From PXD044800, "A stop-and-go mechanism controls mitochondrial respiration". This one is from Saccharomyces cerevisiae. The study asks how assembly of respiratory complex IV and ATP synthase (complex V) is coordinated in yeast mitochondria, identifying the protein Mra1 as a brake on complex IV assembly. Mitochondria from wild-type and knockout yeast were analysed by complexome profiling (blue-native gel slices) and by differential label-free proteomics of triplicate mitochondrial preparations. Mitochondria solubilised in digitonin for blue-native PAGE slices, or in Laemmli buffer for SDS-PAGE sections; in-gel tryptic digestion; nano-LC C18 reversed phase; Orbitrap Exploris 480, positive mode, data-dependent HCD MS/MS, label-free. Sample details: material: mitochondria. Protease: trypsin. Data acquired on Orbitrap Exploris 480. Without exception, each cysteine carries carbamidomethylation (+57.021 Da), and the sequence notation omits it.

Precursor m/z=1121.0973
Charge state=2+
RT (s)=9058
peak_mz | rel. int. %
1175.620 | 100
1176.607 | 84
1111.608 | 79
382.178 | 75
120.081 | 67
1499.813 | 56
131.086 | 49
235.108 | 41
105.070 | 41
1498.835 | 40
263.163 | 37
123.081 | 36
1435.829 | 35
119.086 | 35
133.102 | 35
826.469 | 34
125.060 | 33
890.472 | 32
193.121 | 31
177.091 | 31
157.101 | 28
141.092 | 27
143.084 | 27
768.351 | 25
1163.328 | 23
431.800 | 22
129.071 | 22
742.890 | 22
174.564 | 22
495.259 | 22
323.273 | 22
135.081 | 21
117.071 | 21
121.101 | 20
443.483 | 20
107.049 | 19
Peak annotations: 890.47 is y8, 1175.62 is y11, 1498.84 is y14, 235.11 is b2, 382.18 is b3, 495.26 is b4, 826.47 is y8-CH4SO, 1111.61 is y11-CH4SO, 120.08 is imm. F
Peptide candidates:
  SFFLFTPLLPSTPVGTIEM[Oxidation]K (0.90)
Modified residues: oxidation on M19; Formula: C107H165N21O29S; Bond coverage: 6 of 19; Protein match: External NADH-ubiquinone oxidoreductase 2, mitochondrial (NDE2, Q07500); Neutral mass: 2240.180 Da; Order taken from the database: S1-F2, F5-T6, P7-L9, P10-T12, P13-K20